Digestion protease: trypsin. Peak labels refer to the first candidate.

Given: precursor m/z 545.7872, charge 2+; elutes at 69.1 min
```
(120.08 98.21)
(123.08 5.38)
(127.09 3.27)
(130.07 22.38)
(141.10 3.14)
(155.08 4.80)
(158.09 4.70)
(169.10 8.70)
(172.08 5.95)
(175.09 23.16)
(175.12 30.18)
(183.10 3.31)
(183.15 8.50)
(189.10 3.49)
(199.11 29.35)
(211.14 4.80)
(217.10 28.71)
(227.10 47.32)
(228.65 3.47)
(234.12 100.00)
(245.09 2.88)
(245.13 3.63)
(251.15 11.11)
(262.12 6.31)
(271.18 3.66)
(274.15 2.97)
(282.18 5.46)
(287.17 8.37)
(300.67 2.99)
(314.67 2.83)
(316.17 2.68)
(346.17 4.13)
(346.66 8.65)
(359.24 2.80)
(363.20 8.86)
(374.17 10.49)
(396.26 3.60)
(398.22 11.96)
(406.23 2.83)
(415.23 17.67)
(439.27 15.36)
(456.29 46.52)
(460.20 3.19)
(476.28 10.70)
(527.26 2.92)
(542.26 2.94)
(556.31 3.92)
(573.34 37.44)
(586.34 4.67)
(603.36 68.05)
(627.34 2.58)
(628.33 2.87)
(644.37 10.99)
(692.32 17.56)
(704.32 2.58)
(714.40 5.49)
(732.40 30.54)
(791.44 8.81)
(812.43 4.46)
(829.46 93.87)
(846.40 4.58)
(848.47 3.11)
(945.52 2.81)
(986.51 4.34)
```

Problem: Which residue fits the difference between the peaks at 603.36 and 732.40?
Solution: The step is 129.04; glutamate (E) has residue mass 129.04 and matches it.

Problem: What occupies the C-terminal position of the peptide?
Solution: R = arginine.

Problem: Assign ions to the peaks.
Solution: 175.12: y(1) +R, 359.24: y(3) +AL, 456.29: y(4) +P, 228.65: y(4)(2+), 603.36: y(5) +F, 732.40: y(6) +E, 829.46: y(7) +P, 415.23: y(7)(2+), 262.12: b(2) +NF, 158.09: y(1)-17, 271.18: y(2)-17, 439.27: y(4)-17, 586.34: y(5)-17, 714.40: y(6)-18, 812.43: y(7)-17, 406.23: y(7)-18(2+), 245.09: b(2)-17, 234.12: a(2), 141.10: int(PA-28), 169.10: int(PA), 199.11: int(PE-28), 227.10: int(PE), 245.13: int(FP), 282.18: int(PAL), 316.17: int(FPA), 374.17: int(FPE), 120.08: imm(F)

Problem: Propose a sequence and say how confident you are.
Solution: NFPEFPALR 0.99